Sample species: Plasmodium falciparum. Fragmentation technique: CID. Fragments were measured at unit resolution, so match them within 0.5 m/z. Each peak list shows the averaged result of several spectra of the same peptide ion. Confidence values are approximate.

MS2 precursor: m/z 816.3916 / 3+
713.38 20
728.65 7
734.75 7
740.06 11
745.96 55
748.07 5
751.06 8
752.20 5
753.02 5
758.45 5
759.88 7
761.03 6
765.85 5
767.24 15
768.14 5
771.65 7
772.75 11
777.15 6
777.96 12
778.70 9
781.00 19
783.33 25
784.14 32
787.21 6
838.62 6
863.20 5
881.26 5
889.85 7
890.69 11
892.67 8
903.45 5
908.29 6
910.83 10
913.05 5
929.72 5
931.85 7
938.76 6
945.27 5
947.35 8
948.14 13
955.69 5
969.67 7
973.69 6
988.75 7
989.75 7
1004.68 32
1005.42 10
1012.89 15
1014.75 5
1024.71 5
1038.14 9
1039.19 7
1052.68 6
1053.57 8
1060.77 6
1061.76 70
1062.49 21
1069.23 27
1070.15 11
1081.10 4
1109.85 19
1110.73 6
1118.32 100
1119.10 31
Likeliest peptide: VIINNDNFLNLYKENS(ph)TNNK [0.55]; else VIINNDNFLNLYKENST(ph)NNK [0.30]
Same sequence; the site is what is uncertain.
Peak annotations, assuming the first: 947.35 y15 2+, 1004.68 y16 2+ +N, 1061.76 y17 2+ +N, 1118.32 y18 2+ +I, 745.96 y18 3+, 783.33 b7, 1069.23 y18-H3PO4 2+, 784.14 p-H3PO4 3+